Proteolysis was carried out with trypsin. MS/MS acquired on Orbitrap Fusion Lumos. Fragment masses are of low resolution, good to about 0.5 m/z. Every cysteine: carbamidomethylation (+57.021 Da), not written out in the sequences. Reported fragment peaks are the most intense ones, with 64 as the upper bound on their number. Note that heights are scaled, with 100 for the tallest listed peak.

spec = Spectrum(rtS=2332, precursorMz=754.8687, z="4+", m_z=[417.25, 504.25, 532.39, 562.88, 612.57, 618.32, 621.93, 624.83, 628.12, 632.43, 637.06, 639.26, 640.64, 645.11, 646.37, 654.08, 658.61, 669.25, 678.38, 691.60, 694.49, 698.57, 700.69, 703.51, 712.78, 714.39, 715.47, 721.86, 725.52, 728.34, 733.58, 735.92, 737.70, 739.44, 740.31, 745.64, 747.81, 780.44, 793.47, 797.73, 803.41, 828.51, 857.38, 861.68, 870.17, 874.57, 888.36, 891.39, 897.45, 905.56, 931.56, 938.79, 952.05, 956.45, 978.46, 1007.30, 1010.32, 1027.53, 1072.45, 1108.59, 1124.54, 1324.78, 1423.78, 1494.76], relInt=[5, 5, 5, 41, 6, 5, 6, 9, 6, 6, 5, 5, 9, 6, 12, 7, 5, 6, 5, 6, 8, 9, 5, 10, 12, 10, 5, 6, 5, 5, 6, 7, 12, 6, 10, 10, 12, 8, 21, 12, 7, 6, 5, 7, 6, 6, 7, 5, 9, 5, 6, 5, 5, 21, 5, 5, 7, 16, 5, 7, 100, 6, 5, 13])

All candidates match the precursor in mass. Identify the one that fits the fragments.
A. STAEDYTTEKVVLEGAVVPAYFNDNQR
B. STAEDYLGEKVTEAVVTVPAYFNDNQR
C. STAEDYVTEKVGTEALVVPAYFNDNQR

Answer: B (STAEDYLGEKVTEAVVTVPAYFNDNQR). Matches among the b and y ions: 14 for A, 19 for B and 13 for C.

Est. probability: 0.99
Annotated peaks: 417.25 is y3, 532.39 is y4, 646.37 is y5, 793.47 is y6, 956.45 is y7, 1027.53 is y8, 1124.54 is y9, 562.88 is y9^2, 1324.78 is y11, 504.25 is b5, 780.44 is b7, 1494.76 is b14, 747.81 is b14^2, 897.45 is b17^2, 703.51 is b13-18^2, 712.78 is b13^2 or y12^2, 797.73 is y14^2 or b15^2